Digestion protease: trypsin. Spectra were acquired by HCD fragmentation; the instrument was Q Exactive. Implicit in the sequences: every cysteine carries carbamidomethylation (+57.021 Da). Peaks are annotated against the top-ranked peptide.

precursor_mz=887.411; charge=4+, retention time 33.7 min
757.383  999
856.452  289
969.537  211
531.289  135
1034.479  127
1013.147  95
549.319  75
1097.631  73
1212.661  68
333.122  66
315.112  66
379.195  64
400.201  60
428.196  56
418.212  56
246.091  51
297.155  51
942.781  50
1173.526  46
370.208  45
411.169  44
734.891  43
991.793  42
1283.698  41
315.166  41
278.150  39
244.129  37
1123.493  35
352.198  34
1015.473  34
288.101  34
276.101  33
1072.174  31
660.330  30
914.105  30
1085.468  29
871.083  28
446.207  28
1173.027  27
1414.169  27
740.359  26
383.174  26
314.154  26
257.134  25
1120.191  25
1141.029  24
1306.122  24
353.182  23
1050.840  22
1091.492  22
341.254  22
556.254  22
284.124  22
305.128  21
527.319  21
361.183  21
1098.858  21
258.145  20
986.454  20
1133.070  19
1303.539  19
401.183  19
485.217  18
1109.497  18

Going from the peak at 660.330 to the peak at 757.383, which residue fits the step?
gap=97.053; residue=proline (P); residue mass=97.053

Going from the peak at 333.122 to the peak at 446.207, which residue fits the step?
For a gap of 113.085, the match is leucine or isoleucine (L/I), with residue mass 113.084.

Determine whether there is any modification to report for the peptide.
Yes, as follows: oxidation on M8.

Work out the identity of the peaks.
{"internal DK": 244.129, "b3": 246.091, "internal GSL": 258.145, "internal MGS": 276.101, "internal PEG": 284.124, "a4": 305.128, "b4-H2O": 315.112, "internal ADK": 315.166, "b4": 333.122, "internal KLV": 341.254, "y3": 361.183, "y7^2+": 379.195, "a5": 418.212, "b5-H2O": 428.196, "b5": 446.207, "b6-H2O": 485.217, "y5": 531.289, "y10^2+": 549.319, "b7-H2O": 556.254, "y6": 660.330, "y14^2+": 734.891, "y7-NH3": 740.359, "y7": 757.383, "y8": 856.452, "y24^3+": 871.083, "y26^3+": 942.781, "y9": 969.537, "y27^3+": 991.793, "y28^3+": 1015.473, "y29^3+": 1034.479, "y30^3+": 1072.174, "y10": 1097.631, "y32^3+": 1120.191, "y20^2+": 1133.070, "y11": 1212.661, "y12": 1283.698, "y24^2+": 1306.122}

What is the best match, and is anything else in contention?
1. GMGSLGAM[Oxidation]SQGSSDRYFQSDNAADKLVPEGIEGR, 0.99